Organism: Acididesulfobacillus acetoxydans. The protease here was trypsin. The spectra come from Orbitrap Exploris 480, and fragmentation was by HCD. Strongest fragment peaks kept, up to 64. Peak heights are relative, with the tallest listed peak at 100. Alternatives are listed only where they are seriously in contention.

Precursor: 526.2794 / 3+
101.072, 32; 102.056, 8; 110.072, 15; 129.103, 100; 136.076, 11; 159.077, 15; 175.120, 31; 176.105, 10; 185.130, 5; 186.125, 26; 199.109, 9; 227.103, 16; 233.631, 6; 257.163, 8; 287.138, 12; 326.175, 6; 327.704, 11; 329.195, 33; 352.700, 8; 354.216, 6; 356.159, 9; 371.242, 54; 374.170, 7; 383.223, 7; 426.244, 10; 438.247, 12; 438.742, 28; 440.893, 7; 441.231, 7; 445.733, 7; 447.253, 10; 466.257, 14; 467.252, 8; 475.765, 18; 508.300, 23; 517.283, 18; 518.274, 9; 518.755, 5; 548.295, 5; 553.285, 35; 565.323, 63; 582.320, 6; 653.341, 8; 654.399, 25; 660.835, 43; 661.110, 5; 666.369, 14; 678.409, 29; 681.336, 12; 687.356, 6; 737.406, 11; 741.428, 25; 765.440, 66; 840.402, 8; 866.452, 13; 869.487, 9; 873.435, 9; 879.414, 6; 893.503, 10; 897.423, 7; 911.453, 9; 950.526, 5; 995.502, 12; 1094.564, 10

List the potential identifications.
AGKPEVEEALSHPGR 0.99

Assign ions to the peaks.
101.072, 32 a(2); 102.056, 8 E immonium; 110.072, 15 H immonium; 129.103, 100 ?; 136.076, 11 ?; 159.077, 15 ?; 175.120, 31 y(1); 176.105, 10 ?; 185.130, 5 ?; 186.125, 26 ?; 199.109, 9 ?; 227.103, 16 ?; 233.631, 6 y(4)^2+; 257.163, 8 b(3); 287.138, 12 ?; 326.175, 6 internal-PEV; 327.704, 11 ?; 329.195, 33 y(3); 352.700, 8 ?; 354.216, 6 b(4); 356.159, 9 ?; 371.242, 54 ?; 374.170, 7 ?; 383.223, 7 ?; 426.244, 10 ?; 438.247, 12 ?; 438.742, 28 ?; 440.893, 7 y(12)^3+; 441.231, 7 y(12)^3+ isotope; 445.733, 7 ?; 447.253, 10 ?; 466.257, 14 y(4); 467.252, 8 ?; 475.765, 18 ?; 508.300, 23 ?; 517.283, 18 ?; 518.274, 9 ?; 518.755, 5 ?; 548.295, 5 ?; 553.285, 35 y(5); 565.323, 63 ?; 582.320, 6 b(6); 653.341, 8 ?; 654.399, 25 ?; 660.835, 43 y(12)^2+; 661.110, 5 ?; 666.369, 14 y(6); 678.409, 29 ?; 681.336, 12 ?; 687.356, 6 ?; 737.406, 11 y(7); 741.428, 25 ?; 765.440, 66 ?; 840.402, 8 b(8); 866.452, 13 y(8); 869.487, 9 ?; 873.435, 9 ?; 879.414, 6 ?; 893.503, 10 ?; 897.423, 7 ?; 911.453, 9 b(9); 950.526, 5 ?; 995.502, 12 y(9); 1094.564, 10 y(10)